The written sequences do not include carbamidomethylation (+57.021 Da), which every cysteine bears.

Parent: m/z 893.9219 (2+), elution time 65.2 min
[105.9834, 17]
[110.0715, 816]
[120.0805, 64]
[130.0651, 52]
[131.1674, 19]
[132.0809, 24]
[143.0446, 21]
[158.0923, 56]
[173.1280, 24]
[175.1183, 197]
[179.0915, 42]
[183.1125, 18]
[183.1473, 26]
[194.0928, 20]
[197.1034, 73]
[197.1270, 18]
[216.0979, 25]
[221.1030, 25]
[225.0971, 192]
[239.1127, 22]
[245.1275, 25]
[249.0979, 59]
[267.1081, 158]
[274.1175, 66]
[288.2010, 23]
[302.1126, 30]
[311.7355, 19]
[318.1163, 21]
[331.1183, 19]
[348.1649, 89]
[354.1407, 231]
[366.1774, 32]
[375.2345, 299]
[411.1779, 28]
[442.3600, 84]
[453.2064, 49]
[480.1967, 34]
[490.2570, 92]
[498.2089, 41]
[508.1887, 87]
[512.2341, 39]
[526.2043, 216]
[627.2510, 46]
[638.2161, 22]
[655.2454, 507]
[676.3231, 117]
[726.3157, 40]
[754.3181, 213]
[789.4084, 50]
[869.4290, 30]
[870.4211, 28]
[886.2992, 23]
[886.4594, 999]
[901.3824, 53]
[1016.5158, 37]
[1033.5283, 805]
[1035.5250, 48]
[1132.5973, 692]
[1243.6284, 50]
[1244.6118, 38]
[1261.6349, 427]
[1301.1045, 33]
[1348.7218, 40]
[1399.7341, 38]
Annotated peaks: 175.12 = y1 +R | 288.20 = y2 +L | 375.23 = y3 +S | 490.26 = y4 +D | 676.32 = y6 +GE | 789.41 = y7 +I | 886.46 = y8 +P | 1033.53 = y9 +F | 1132.60 = y10 +V | 1261.63 = y11 +E | 302.11 = b2 +DW | 526.20 = b4 +SH | 655.25 = b5 +E | 754.32 = b6 +V | 901.38 = b7 +F | 158.09 = y1-NH3 | 869.43 = y8-NH3 | 1243.63 = y11-H2O | 1244.61 = y11-NH3 | 508.19 = b4-H2O | 274.12 = a2 | 498.21 = a4 | 627.25 = a5 | 726.32 = a6 | 197.10 = internal SH-CO | 225.10 = internal SH | 239.11 = internal HE-CO | 245.13 = internal FP | 249.10 = internal HE-H2O | 267.11 = internal HE | 348.16 = internal HEV-H2O | 354.14 = internal SHE | 366.18 = internal HEV | 411.18 = internal WSH | 453.21 = internal SHEV | 512.23 = internal PIGED | 110.07 = imm. H | 120.08 = imm. F
Proposed peptides:
#1 DWSHEVFPIGEDSLR (very strong)
PTMs: none
Elemental formula: C80H115N21O26
Matched intensity: 90%
Bond coverage: 11 of 14
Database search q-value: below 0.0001
Precursor neutral mass: 1785.829 Da

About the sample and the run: Conditions of this sample: material: cell pellet. Peptides were produced with trypsin as the protease. The instrument used was Q Exactive.